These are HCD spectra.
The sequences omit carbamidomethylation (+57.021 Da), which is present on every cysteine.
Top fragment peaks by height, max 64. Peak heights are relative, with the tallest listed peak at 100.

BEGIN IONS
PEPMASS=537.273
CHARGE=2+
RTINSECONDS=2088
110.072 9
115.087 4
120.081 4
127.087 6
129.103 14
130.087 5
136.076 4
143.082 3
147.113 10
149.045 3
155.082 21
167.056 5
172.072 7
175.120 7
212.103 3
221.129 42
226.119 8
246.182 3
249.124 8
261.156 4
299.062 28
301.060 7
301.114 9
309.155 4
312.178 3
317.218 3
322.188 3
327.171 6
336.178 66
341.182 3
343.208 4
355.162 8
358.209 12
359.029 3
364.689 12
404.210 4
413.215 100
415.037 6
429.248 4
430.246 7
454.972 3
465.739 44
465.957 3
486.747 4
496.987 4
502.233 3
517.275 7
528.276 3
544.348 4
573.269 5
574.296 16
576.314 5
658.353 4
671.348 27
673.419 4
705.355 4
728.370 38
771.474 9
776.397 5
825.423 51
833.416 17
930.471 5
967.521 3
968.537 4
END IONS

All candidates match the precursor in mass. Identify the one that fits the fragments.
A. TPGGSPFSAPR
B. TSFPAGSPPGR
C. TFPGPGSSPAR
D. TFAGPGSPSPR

Which one? C, TFPGPGSSPAR.

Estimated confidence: secure
Peak identities:
mz,ion
120.081,immonium F
127.087,int(PG-CO)
155.082,int(PG)
175.120,y1+
212.103,int(GPG)
221.129,a2+
249.124,b2+
309.155,int(PGPG)
327.171,y7-H2O++
336.178,y7++
343.208,y3+
364.689,y8++
404.210,y9-H2O++
413.215,y9++
430.246,y4+
486.747,y10++
517.275,y5+
574.296,y6+
671.348,y7+
728.370,y8+
825.423,y9+